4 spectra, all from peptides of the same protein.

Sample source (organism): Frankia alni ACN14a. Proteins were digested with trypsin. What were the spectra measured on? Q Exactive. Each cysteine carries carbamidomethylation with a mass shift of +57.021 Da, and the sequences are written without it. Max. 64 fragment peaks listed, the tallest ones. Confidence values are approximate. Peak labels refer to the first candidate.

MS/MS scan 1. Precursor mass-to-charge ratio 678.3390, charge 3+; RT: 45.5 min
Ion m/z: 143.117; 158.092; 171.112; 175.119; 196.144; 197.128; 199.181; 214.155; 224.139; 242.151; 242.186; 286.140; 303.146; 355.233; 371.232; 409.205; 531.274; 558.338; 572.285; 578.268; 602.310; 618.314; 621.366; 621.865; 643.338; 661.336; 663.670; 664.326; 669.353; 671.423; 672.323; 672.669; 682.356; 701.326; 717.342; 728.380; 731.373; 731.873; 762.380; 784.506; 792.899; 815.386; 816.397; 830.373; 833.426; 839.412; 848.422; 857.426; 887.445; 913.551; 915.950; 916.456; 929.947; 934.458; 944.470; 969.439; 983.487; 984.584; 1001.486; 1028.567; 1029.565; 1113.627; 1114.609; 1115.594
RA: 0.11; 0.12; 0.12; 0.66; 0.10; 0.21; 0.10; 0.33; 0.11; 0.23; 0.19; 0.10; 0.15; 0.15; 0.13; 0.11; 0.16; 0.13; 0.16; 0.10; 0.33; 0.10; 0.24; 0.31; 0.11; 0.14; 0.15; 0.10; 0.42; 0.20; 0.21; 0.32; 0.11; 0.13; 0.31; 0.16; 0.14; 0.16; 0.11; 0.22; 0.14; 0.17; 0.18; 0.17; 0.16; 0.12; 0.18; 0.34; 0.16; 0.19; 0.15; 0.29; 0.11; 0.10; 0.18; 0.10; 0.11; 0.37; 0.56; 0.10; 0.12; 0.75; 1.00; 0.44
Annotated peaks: [(175.119, "y1"), (572.285, "y4"), (701.326, "y5"), (830.373, "y6"), (728.380, "y12²⁺"), (792.899, "y13²⁺"), (857.426, "y14²⁺"), (578.268, "b4"), (762.380, "b6"), (833.426, "b7"), (934.458, "b8"), (731.373, "b12²⁺"), (848.422, "b14²⁺"), (929.947, "b15²⁺"), (158.092, "y1-NH3"), (969.439, "y7-NH3"), (303.146, "b2-NH3"), (816.397, "b7-NH3"), (916.456, "b8-H2O"), (839.412, "b14-H2O²⁺"), (672.669, "precursor-NH3³⁺"), (731.873, "b12²⁺+i")]
Peptide matches:
- YREEIAATLREEFSYR - 0.99

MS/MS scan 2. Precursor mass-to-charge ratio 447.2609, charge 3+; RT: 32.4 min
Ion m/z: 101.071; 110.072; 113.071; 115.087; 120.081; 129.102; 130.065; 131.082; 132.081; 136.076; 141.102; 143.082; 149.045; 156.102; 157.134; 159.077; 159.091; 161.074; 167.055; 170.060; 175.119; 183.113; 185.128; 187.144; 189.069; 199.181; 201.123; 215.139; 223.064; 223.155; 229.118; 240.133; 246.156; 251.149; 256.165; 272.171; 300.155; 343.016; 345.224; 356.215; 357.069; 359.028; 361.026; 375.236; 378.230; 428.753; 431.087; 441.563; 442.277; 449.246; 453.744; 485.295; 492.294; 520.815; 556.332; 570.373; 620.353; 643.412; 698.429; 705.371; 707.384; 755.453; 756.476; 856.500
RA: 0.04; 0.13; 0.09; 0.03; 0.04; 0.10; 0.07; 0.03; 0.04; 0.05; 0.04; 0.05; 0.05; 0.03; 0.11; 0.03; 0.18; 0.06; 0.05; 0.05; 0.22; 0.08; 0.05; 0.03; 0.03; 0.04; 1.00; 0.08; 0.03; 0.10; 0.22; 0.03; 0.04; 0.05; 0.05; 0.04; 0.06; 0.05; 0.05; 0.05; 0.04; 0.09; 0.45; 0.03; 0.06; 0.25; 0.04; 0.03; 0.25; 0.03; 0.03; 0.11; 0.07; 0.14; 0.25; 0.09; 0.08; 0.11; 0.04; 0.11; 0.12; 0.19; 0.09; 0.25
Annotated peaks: [(175.119, "y1"), (345.224, "y3"), (442.277, "y4"), (570.373, "y5"), (698.429, "y6"), (755.453, "y7"), (378.230, "y7²⁺"), (856.500, "y8"), (428.753, "y8²⁺"), (485.295, "y9²⁺"), (520.815, "y10²⁺"), (556.332, "y11²⁺"), (229.118, "b2"), (300.155, "b3"), (201.123, "a2"), (115.087, "int AA-CO"), (131.082, "int TG-CO"), (143.082, "int AA"), (157.134, "int LA-CO"), (159.077, "int TG"), (185.128, "int LA"), (187.144, "int IT-CO"), (215.139, "int IT"), (256.165, "int LAA"), (101.071, "Imm-Q")]
Peptide matches:
- DLAAITGQKPAVR - 0.99

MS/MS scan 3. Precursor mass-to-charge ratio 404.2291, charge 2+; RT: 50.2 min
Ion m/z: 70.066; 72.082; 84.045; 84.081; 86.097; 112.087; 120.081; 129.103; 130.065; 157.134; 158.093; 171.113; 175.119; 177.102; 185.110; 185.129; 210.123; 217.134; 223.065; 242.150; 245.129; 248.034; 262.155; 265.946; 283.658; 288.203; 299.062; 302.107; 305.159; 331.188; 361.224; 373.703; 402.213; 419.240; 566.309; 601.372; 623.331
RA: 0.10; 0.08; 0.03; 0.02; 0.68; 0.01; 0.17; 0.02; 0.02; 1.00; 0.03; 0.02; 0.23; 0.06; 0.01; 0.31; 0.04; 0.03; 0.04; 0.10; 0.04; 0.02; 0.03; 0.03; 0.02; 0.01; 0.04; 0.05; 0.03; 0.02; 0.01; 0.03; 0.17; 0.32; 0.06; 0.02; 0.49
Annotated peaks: [(175.119, "y1"), (419.240, "y3"), (566.309, "y4"), (283.658, "y4²⁺"), (623.331, "y5"), (185.129, "b2"), (242.150, "b3"), (158.093, "y1-NH3"), (305.159, "y2-NH3"), (402.213, "y3-NH3"), (157.134, "a2"), (171.113, "int LG"), (217.134, "int FP-CO"), (245.129, "int FP"), (70.066, "Imm-P"), (86.097, "Imm-L/I"), (112.087, "Imm-R-NH3"), (120.081, "Imm-F")]
Peptide matches:
- ALGFPFR - 0.95

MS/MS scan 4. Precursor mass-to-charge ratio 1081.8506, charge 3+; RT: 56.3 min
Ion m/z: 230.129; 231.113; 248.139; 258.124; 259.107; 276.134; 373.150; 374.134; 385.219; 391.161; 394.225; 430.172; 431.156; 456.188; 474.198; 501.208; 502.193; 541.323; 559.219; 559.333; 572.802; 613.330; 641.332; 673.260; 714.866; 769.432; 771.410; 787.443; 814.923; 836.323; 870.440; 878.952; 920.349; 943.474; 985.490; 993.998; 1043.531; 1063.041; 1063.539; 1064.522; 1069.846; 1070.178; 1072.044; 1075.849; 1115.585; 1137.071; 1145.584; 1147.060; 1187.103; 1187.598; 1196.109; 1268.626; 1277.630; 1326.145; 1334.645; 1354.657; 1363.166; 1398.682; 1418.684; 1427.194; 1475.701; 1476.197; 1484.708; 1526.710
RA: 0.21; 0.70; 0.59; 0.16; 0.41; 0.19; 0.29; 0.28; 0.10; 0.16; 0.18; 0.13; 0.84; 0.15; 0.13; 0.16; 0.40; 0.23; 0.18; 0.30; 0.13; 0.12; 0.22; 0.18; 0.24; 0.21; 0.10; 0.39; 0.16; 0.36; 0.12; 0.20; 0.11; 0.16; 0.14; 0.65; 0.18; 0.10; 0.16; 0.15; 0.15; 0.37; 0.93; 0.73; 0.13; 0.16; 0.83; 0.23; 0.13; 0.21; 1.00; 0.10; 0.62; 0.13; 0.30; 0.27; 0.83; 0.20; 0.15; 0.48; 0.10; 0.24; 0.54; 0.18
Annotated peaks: [(559.333, "y4"), (787.443, "y6"), (394.225, "y6²⁺"), (572.802, "y9²⁺"), (641.332, "y10²⁺"), (714.866, "y11²⁺"), (771.410, "y12²⁺"), (814.923, "y13²⁺"), (878.952, "y14²⁺"), (943.474, "y15²⁺"), (993.998, "y16²⁺"), (1043.531, "y17²⁺"), (1072.044, "y18²⁺"), (1145.584, "y19²⁺"), (1196.109, "y20²⁺"), (1277.630, "y21²⁺"), (1334.645, "y22²⁺"), (1363.166, "y23²⁺"), (1398.682, "y24²⁺"), (1427.194, "y25²⁺"), (1484.708, "y26²⁺"), (276.134, "b2"), (391.161, "b3"), (385.219, "y3-H2O"), (541.323, "y4-H2O"), (769.432, "y6-H2O"), (870.440, "y14-NH3²⁺"), (985.490, "y16-NH3²⁺"), (1063.041, "y18-H2O²⁺"), (1063.539, "y18-NH3²⁺"), (1137.071, "y19-NH3²⁺"), (1187.103, "y20-H2O²⁺"), (1187.598, "y20-NH3²⁺"), (1268.626, "y21-H2O²⁺"), (1326.145, "y22-NH3²⁺"), (1354.657, "y23-NH3²⁺"), (1418.684, "y25-NH3²⁺"), (1475.701, "y26-H2O²⁺"), (1476.197, "y26-NH3²⁺"), (258.124, "b2-H2O"), (259.107, "b2-NH3"), (373.150, "b3-H2O"), (374.134, "b3-NH3"), (430.172, "b4-H2O"), (431.156, "b4-NH3"), (501.208, "b5-H2O"), (502.193, "b5-NH3"), (559.219, "b6-NH3"), (673.260, "b7-NH3"), (836.323, "b8-NH3"), (1526.710, "b27-NH3²⁺"), (248.139, "a2"), (1075.849, "precursor-H2O³⁺")]
Peptide matches:
- QFDGAGNYTFGVTEQSIFHEIDIDRIDR - 0.99

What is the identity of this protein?
Large ribosomal subunit protein uL5 (rplE, Q0RRQ9).

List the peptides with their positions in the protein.
YREEIAATLREEFSYR (22-37), DLAAITGQKPAVR (70-82), QFDGAGNYTFGVTEQSIFHEIDIDRIDR (135-162), ALGFPFR (186-192).

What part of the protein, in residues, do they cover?
The sequence coverage is 64 of 194 residues, equal to 33%.